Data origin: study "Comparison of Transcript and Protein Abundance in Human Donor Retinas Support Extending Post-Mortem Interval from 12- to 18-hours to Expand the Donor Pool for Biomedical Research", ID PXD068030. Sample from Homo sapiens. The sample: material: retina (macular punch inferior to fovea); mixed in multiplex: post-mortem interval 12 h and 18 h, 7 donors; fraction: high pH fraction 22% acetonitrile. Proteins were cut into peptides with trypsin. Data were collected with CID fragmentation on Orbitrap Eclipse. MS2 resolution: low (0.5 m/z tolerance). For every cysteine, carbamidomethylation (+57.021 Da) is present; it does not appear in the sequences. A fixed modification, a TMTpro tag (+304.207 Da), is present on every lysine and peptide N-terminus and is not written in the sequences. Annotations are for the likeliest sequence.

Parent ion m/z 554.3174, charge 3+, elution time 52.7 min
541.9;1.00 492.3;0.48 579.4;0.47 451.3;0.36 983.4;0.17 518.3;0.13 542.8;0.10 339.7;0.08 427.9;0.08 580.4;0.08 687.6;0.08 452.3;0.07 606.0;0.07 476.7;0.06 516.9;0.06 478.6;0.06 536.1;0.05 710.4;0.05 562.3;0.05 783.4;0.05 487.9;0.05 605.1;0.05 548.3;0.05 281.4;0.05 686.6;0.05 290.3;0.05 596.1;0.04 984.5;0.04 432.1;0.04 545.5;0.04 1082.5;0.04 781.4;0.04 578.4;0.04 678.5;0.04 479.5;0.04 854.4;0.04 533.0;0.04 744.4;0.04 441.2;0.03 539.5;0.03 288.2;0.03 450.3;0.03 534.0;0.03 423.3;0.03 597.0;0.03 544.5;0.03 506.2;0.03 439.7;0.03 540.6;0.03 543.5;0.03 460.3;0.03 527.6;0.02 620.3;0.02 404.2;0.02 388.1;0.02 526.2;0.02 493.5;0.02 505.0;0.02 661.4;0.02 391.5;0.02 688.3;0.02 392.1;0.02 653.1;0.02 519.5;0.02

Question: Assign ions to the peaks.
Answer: y1 +K (451.3) | y2 +Q (579.4) | y3 +V (678.5) | y4++ +E (404.2) | y5++ +A (439.7) | b3 +DSL (620.3) | b4 +Y (783.4) | b5 +A (854.4) | b6 +E (983.4) | b6++ (492.3) | b7 +V (1082.5) | b7++ (541.9) | y1 M+1 (452.3) | y2 M+1 (580.4) | b6 M+1 (984.5)

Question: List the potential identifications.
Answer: DSLYAEVQK
Certainty: 99%

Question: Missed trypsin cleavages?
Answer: Missed sites: 0.